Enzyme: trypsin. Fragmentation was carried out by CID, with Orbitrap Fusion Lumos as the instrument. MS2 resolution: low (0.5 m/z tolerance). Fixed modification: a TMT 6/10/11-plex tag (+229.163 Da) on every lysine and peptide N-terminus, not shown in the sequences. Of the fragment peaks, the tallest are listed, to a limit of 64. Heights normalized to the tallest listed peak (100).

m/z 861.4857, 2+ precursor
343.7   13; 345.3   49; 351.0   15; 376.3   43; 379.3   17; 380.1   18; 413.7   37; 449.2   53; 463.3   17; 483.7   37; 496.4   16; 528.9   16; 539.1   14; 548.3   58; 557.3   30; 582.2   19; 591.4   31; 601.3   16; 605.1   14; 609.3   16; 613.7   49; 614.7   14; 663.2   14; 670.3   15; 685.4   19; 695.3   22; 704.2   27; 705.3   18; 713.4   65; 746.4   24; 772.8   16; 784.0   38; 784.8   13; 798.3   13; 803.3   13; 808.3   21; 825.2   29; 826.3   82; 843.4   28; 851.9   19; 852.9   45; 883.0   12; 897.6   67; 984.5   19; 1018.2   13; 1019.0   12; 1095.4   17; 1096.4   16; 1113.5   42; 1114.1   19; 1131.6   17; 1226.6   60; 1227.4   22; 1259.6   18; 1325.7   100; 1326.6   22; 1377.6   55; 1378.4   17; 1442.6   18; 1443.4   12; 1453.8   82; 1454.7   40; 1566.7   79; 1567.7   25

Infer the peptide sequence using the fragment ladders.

The precursor sits at m/z 861.4857 with charge 2+, so the neutral mass is 1720.957 Da.

Starting from water plus a proton (19.018), the y series reads from the C-terminus:
y? 609.3: +590.3 = a gap that this step does not resolve
y? 825.2: +215.9 = a gap that fits C + L/I, or D + T, or E + S (order open)
y? 1377.6: +552.4 = a gap that this step does not resolve
What remains between the final y ion and the whole peptide (MH+)? 344.4 = D with the terminal +229.16

Starting from a proton (1.007), the b series reads from the N-terminus:
b1 345.3: +344.3 = D with the terminal +229.16
b? 713.4: +368.1 = a gap that this step does not resolve
b? 826.3: +112.9 = L/I
b? 897.6: +71.3 = A
b? 984.5: +86.9 = S
b? 1113.5: +129.0 = E
b? 1226.6: +113.1 = L/I
b? 1325.7: +99.1 = V
b? 1453.8: +128.1 = Q
b? 1566.7: +112.9 = L/I
Last b -> MH+ - H2O (whole peptide): 137.3 = H

These singly charged ions give only part of the sequence: D<368.1>LASELVQLH. Any L could be I.

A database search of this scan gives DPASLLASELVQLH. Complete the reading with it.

The gap of 368.1 is PASL, calculated 368.206.
The peptide's calculated mass is 1720.956 Da.

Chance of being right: 99%
Peak annotations:
345.3,b1
380.1,y3-17
449.2,y8^2
496.4,y4 or y9-18^2
582.2,b4-18
609.3,y5
685.4,a5
695.3,b5-18
713.4,b5
798.3,a6
808.3,b6-18 or y7-17
825.2,y7
826.3,b6
897.6,b7
984.5,b8
1095.4,b9-18
1113.5,b9
1226.6,b10
1227.4,b10+i
1325.7,b11
1326.6,b11+i
1377.6,y13
1378.4,y13+i
1453.8,b12
1454.7,b12+i
1566.7,b13
1567.7,b13+i